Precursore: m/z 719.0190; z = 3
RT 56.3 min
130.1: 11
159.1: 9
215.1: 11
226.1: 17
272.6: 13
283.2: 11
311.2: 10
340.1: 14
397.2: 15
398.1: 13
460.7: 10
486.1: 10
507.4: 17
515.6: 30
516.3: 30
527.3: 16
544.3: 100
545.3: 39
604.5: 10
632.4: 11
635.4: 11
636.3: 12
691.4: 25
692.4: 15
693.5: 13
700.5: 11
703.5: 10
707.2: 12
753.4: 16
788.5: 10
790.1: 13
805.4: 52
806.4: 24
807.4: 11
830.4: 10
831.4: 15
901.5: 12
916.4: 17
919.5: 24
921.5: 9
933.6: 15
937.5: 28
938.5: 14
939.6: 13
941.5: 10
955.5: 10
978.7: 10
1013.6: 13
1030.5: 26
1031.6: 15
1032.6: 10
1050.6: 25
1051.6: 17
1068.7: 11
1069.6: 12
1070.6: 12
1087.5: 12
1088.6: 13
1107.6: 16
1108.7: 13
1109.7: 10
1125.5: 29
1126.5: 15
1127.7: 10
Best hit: ESVNSHVTTLGPQNFPANDK (fairly high)
PTMs: none
Molecular formula: C92H143N27O33
Mass error: +0.5 ppm
Bond coverage: 8 of 19
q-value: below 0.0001
Peak annotations: 544.3 y5; 805.4 y7; 545.3 y5 isotope; 515.6 y9^2; 1125.5 b11; 1030.5 y9; 691.4 y6; 916.4 y8-17; 1107.6 b11-18; 753.4 b7; 527.3 y5-17; 1126.5 b11 isotope; 933.6 y8; 1031.6 y9 isotope; 692.4 y6 isotope; 1108.7 b11-18 isotope; 1013.6 y19^2 or y9-17; 636.3 b6-18; 1087.5 y10; 130.1 y1-17; 955.5 b9

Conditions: The sample derives from Homo sapiens. Proteins were cut into peptides with trypsin. Acquisition details: instrument Orbitrap Eclipse, fragmentation HCD. MS2 resolution: low (0.5 m/z tolerance).